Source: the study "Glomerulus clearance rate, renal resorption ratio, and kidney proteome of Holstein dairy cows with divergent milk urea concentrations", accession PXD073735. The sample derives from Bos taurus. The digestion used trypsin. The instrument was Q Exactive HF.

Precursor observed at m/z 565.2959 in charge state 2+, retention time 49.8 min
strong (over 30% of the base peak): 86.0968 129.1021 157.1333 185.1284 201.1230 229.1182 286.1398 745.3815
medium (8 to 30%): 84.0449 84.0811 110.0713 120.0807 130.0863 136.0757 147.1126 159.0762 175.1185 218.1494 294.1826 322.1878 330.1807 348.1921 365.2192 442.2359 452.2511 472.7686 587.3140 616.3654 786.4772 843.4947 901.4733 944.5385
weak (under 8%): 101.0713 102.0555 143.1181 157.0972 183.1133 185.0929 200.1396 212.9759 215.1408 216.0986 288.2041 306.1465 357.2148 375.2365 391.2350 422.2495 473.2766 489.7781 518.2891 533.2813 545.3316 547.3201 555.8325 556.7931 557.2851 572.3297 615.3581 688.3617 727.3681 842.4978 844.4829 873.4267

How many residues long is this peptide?
Residue count: 11.

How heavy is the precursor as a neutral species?
Take the m/z, subtract 1.00728, multiply what remains by 2, and you get 1128.577 Da.

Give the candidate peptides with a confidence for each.
DLGVGTPDLSR (high)

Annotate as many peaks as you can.
86.0968 (Imm-L/I), 175.1185 (y1), 201.1230 (a2), 229.1182 (b2), 286.1398 (b3), 375.2365 (y3), 587.3140 (y5), 688.3617 (y6), 727.3681 (y7-H2O), 745.3815 (y7), 901.4733 (y9)

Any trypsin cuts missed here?
There are none.

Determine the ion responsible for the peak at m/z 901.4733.
The peak at m/z 901.4733 is the ion y9, which here means the last 9 residues (GVGTPDLSR), charge 1+.

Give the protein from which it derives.
RIPOR family member 3 (RIPOR3, A0A3Q1LU26), residues 475 to 485.

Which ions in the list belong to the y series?
y1, y3, y5, y6, y7 and y9.